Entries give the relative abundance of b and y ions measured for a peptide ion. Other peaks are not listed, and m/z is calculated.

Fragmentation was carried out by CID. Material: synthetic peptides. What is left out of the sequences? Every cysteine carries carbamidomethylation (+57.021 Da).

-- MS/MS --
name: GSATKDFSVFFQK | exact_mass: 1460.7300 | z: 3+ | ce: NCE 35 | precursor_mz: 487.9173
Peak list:
#1 x 138.089, ab 1, annotation y2++
#2 x 145.061, ab 2, annotation b2
#3 x 147.113, ab 1, annotation y1
#4 x 216.098, ab 1, annotation b3
#5 x 223.124, ab 1, annotation b5++
#6 x 275.171, ab 2, annotation y2
#7 x 280.637, ab 1, annotation b6++
#8 x 285.158, ab 31, annotation y4++
#9 x 317.146, ab 3, annotation b4
#10 x 334.692, ab 20, annotation y5++
#11 x 354.172, ab 2, annotation b7++
#12 x 378.208, ab 5, annotation y6++
#13 x 397.688, ab 11, annotation b8++
#14 x 422.240, ab 28, annotation y3
#15 x 445.241, ab 4, annotation b5
#16 x 447.222, ab 26, annotation b9++
#17 x 451.742, ab 3, annotation y7++
#18 x 509.256, ab 1, annotation y8++
#19 x 520.756, ab 10, annotation b10++
#20 x 560.267, ab 2, annotation b6
#21 x 569.308, ab 100, annotation y4
#22 x 573.303, ab 5, annotation y9++
#23 x 594.290, ab 4, annotation b11++
#24 x 623.827, ab 23, annotation y10++
#25 x 658.320, ab 8, annotation b12++
#26 x 659.346, ab 82, annotation y11++
#27 x 668.377, ab 16, annotation y5
#28 x 702.862, ab 1, annotation y12++
#29 x 707.336, ab 4, annotation b7
#30 x 755.409, ab 4, annotation y6
#31 x 794.368, ab 15, annotation b8
#32 x 893.436, ab 15, annotation b9
#33 x 902.477, ab 1, annotation y7
#34 x 1017.504, ab 1, annotation y8
#35 x 1040.505, ab 1, annotation b10
#36 x 1187.573, ab 1, annotation b11

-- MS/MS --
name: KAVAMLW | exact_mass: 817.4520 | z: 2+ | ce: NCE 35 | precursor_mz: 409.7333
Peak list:
#1 x 200.139, ab 1, annotation b2
#2 x 205.097, ab 48, annotation y1
#3 x 251.146, ab 1, annotation b5++
#4 x 299.208, ab 7, annotation b3
#5 x 307.688, ab 1, annotation b6++
#6 x 318.181, ab 31, annotation y2
#7 x 370.245, ab 6, annotation b4
#8 x 449.222, ab 5, annotation y3
#9 x 501.285, ab 32, annotation b5
#10 x 520.259, ab 8, annotation y4
#11 x 614.369, ab 100, annotation b6
#12 x 619.327, ab 2, annotation y5
#13 x 690.364, ab 1, annotation y6

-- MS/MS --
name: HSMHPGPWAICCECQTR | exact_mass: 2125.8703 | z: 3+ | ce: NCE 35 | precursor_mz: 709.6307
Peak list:
#1 x 225.098, ab 1, annotation b2
#2 x 247.102, ab 1, annotation b4++
#3 x 276.167, ab 3, annotation y2
#4 x 282.632, ab 4, annotation y4++
#5 x 324.140, ab 2, annotation b6++
#6 x 347.153, ab 2, annotation y5++
#7 x 356.139, ab 15, annotation b3
#8 x 404.225, ab 15, annotation y3
#9 x 427.168, ab 8, annotation y6++
#10 x 493.198, ab 22, annotation b4
#11 x 501.224, ab 40, annotation b9++
#12 x 507.184, ab 15, annotation y7++
#13 x 557.766, ab 32, annotation b10++
#14 x 563.726, ab 17, annotation y8++
#15 x 564.256, ab 21, annotation y4
#16 x 590.250, ab 9, annotation b5
#17 x 599.244, ab 7, annotation y9++
#18 x 637.781, ab 100, annotation b11++
#19 x 647.272, ab 14, annotation b6
#20 x 692.284, ab 65, annotation y10++
#21 x 693.298, ab 17, annotation y5
#22 x 717.797, ab 2, annotation b12++
#23 x 740.810, ab 23, annotation y11++
#24 x 744.325, ab 4, annotation b7
#25 x 769.321, ab 4, annotation y12++
#26 x 782.318, ab 8, annotation b13++
#27 x 817.847, ab 96, annotation y13++
#28 x 853.329, ab 26, annotation y6
#29 x 862.333, ab 20, annotation b14++
#30 x 886.377, ab 3, annotation y14++
#31 x 926.363, ab 2, annotation b15++
#32 x 930.404, ab 4, annotation b8
#33 x 951.897, ab 4, annotation y15++
#34 x 995.413, ab 15, annotation y16++
#35 x 1001.441, ab 13, annotation b9
#36 x 1013.360, ab 47, annotation y7
#37 x 1114.525, ab 13, annotation b10
#38 x 1126.444, ab 18, annotation y8
#39 x 1197.481, ab 8, annotation y9
#40 x 1274.556, ab 1, annotation b11
#41 x 1383.560, ab 1, annotation y10
#42 x 1480.613, ab 1, annotation y11

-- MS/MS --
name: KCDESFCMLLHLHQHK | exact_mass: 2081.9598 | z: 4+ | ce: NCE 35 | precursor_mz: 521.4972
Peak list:
#1 x 267.105, ab 1, annotation b4++
#2 x 267.149, ab 1, annotation y6+++
#3 x 275.148, ab 1, annotation y4++
#4 x 284.172, ab 2, annotation y2
#5 x 289.133, ab 1, annotation b2
#6 x 310.621, ab 2, annotation b5++
#7 x 342.538, ab 1, annotation y8+++
#8 x 384.155, ab 7, annotation b6++
#9 x 386.218, ab 6, annotation y9+++
#10 x 400.220, ab 5, annotation y6++
#11 x 404.160, ab 3, annotation b3
#12 x 412.230, ab 1, annotation y3
#13 x 439.562, ab 17, annotation y10+++
#14 x 456.762, ab 19, annotation y7++
#15 x 464.170, ab 10, annotation b7++
#16 x 474.539, ab 1, annotation b11+++
#17 x 488.585, ab 19, annotation y11+++
#18 x 512.233, ab 37, annotation b12+++
#19 x 513.304, ab 38, annotation y8++
#20 x 529.691, ab 1, annotation b8++
#21 x 533.202, ab 3, annotation b4
#22 x 549.289, ab 4, annotation y4
#23 x 557.919, ab 3, annotation b13+++
#24 x 560.610, ab 1, annotation y13+++
#25 x 578.824, ab 67, annotation y9++
#26 x 586.233, ab 4, annotation b9++
#27 x 598.952, ab 1, annotation y14+++
#28 x 600.606, ab 3, annotation b14+++
#29 x 620.234, ab 23, annotation b5
#30 x 642.775, ab 2, annotation b10++
#31 x 658.839, ab 100, annotation y10++
#32 x 662.373, ab 1, annotation y5
#33 x 711.304, ab 1, annotation b11++
#34 x 732.374, ab 4, annotation y11++
#35 x 767.303, ab 13, annotation b6
#36 x 775.890, ab 1, annotation y12++
#37 x 799.432, ab 3, annotation y6
#38 x 836.376, ab 1, annotation b13++
#39 x 840.411, ab 1, annotation y13++
#40 x 897.924, ab 2, annotation y14++
#41 x 927.333, ab 5, annotation b7
#42 x 1025.600, ab 1, annotation y8
#43 x 1058.374, ab 1, annotation b8
#44 x 1284.542, ab 1, annotation b10

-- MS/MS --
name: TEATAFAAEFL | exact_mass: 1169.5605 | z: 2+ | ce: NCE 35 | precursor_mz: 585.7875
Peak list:
#1 x 231.098, ab 4, annotation b2
#2 x 279.170, ab 28, annotation y2
#3 x 302.135, ab 3, annotation b3
#4 x 403.182, ab 7, annotation b4
#5 x 408.213, ab 15, annotation y3
#6 x 474.219, ab 11, annotation b5
#7 x 479.250, ab 100, annotation y4
#8 x 550.287, ab 81, annotation y5
#9 x 621.288, ab 66, annotation b6
#10 x 692.325, ab 32, annotation b7
#11 x 697.356, ab 23, annotation y6
#12 x 763.362, ab 25, annotation b8
#13 x 768.393, ab 17, annotation y7
#14 x 869.440, ab 3, annotation y8
#15 x 892.405, ab 55, annotation b9
#16 x 940.477, ab 16, annotation y9
#17 x 1039.473, ab 35, annotation b10
#18 x 1069.520, ab 1, annotation y10

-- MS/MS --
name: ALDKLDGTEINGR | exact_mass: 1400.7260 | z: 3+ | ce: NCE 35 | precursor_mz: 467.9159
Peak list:
#1 x 173.595, ab 1, annotation y3++
#2 x 175.119, ab 1, annotation y1
#3 x 185.128, ab 16, annotation b2
#4 x 214.629, ab 1, annotation b4++
#5 x 230.137, ab 8, annotation y4++
#6 x 232.140, ab 6, annotation y2
#7 x 271.171, ab 1, annotation b5++
#8 x 294.659, ab 4, annotation y5++
#9 x 300.155, ab 2, annotation b3
#10 x 328.684, ab 4, annotation b6++
#11 x 345.182, ab 2, annotation y6++
#12 x 346.183, ab 43, annotation y3
#13 x 357.195, ab 2, annotation b7++
#14 x 373.693, ab 2, annotation y7++
#15 x 407.719, ab 9, annotation b8++
#16 x 428.250, ab 2, annotation b4
#17 x 431.207, ab 1, annotation y8++
#18 x 459.267, ab 52, annotation y4
#19 x 472.240, ab 2, annotation b9++
#20 x 487.749, ab 1, annotation y9++
#21 x 528.782, ab 17, annotation b10++
#22 x 541.334, ab 1, annotation b5
#23 x 551.796, ab 3, annotation y10++
#24 x 585.804, ab 3, annotation b11++
#25 x 588.310, ab 18, annotation y5
#26 x 609.310, ab 100, annotation y11++
#27 x 614.314, ab 1, annotation b12++
#28 x 656.361, ab 6, annotation b6
#29 x 665.852, ab 4, annotation y12++
#30 x 689.358, ab 1, annotation y6
#31 x 713.383, ab 4, annotation b7
#32 x 746.379, ab 1, annotation y7
#33 x 814.430, ab 9, annotation b8
#34 x 943.473, ab 15, annotation b9
#35 x 974.490, ab 1, annotation y9
#36 x 1056.557, ab 1, annotation b10

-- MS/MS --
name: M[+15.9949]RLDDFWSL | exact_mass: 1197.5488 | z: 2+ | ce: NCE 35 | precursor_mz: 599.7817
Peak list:
#1 x 219.134, ab 25, annotation y2
#2 x 304.144, ab 2, annotation b2
#3 x 405.213, ab 9, annotation y3
#4 x 417.228, ab 1, annotation b3
#5 x 490.718, ab 19, annotation b7++
#6 x 526.264, ab 3, annotation y8++
#7 x 532.255, ab 5, annotation b4
#8 x 534.234, ab 100, annotation b8++
#9 x 552.282, ab 4, annotation y4
#10 x 647.282, ab 9, annotation b5
#11 x 667.309, ab 1, annotation y5
#12 x 782.336, ab 1, annotation y6
#13 x 794.350, ab 20, annotation b6
#14 x 895.420, ab 1, annotation y7
#15 x 980.429, ab 58, annotation b7
#16 x 1051.521, ab 1, annotation y8
#17 x 1067.462, ab 5, annotation b8

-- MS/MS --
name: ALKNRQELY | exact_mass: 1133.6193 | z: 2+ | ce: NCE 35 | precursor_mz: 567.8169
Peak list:
#1 x 182.081, ab 3, annotation y1
#2 x 185.128, ab 4, annotation b2
#3 x 214.137, ab 1, annotation b4++
#4 x 295.165, ab 9, annotation y2
#5 x 313.223, ab 1, annotation b3
#6 x 354.687, ab 1, annotation y5++
#7 x 356.217, ab 3, annotation b6++
#8 x 411.709, ab 2, annotation y6++
#9 x 420.738, ab 17, annotation b7++
#10 x 424.208, ab 1, annotation y3
#11 x 427.266, ab 3, annotation b4
#12 x 475.756, ab 56, annotation y7++
#13 x 477.280, ab 100, annotation b8++
#14 x 532.298, ab 12, annotation y8++
#15 x 552.266, ab 1, annotation y4
#16 x 583.367, ab 4, annotation b5
#17 x 708.367, ab 6, annotation y5
#18 x 711.426, ab 5, annotation b6
#19 x 822.410, ab 33, annotation y6
#20 x 840.469, ab 18, annotation b7
#21 x 950.505, ab 14, annotation y7
#22 x 953.553, ab 6, annotation b8
#23 x 1063.589, ab 1, annotation y8

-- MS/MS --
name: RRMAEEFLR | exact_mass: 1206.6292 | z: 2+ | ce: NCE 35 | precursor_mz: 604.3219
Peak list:
#1 x 175.119, ab 16, annotation y1
#2 x 258.147, ab 4, annotation b4++
#3 x 288.203, ab 35, annotation y2
#4 x 313.210, ab 6, annotation b2
#5 x 347.182, ab 3, annotation y5++
#6 x 387.190, ab 3, annotation b6++
#7 x 435.271, ab 36, annotation y3
#8 x 444.250, ab 7, annotation b3
#9 x 448.221, ab 7, annotation y7++
#10 x 460.724, ab 30, annotation b7++
#11 x 515.287, ab 12, annotation b4
#12 x 517.266, ab 51, annotation b8++
#13 x 526.271, ab 24, annotation y8++
#14 x 564.314, ab 49, annotation y4
#15 x 644.330, ab 7, annotation b5
#16 x 693.357, ab 6, annotation y5
#17 x 764.394, ab 6, annotation y6
#18 x 773.372, ab 57, annotation b6
#19 x 895.434, ab 3, annotation y7
#20 x 920.441, ab 100, annotation b7
#21 x 1033.525, ab 33, annotation b8
#22 x 1051.535, ab 6, annotation y8